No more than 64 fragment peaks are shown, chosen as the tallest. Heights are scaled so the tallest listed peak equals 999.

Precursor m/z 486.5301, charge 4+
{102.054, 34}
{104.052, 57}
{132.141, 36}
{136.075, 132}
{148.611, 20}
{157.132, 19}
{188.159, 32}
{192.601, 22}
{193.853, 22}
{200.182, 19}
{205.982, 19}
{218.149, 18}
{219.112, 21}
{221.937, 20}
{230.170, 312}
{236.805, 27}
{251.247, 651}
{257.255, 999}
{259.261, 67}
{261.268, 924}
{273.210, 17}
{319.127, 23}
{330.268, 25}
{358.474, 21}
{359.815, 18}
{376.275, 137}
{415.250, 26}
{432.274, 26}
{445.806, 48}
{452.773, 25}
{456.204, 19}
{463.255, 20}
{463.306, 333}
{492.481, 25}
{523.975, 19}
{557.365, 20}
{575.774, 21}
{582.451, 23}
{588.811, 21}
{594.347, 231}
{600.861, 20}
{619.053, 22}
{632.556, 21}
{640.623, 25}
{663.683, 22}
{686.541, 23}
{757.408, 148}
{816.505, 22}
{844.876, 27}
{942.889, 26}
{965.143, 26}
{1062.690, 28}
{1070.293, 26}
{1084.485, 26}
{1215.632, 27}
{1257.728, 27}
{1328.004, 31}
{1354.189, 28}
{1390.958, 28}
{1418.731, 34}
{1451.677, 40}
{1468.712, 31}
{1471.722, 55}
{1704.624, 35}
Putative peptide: [TMT6plex]-ANRK[TMT6plex]EEYMSK[TMT6plex], 99%
Calculated mass: 1942.0915 Da
Mass error: -0.1 ppm
Explained intensity: 27%
What each peak is: 376.28 = y1, 463.31 = y2, 594.35 = y3, 757.41 = y4, 415.25 = b2, 273.21 = a1, 102.05 = Imm-E, 104.05 = Imm-M, 136.08 = Imm-Y, 230.17 = whole tag

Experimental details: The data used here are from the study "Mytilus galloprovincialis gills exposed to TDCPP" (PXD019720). The sample was taken from Mytilus galloprovincialis. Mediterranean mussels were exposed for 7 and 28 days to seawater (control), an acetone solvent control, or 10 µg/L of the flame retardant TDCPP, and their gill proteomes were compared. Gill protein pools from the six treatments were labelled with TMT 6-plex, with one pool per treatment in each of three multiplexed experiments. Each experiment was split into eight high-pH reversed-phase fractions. Sample details: run type: fraction series; material: gills; mixed conditions: control, solvent control (acetone) and TDCPP 10 µg/L at 7 and 28 days; extract: high pH reversed-phase peptide fraction; fraction: fraction 6. For digestion, trypsin was used. Spectrometer: LTQ Orbitrap Elite.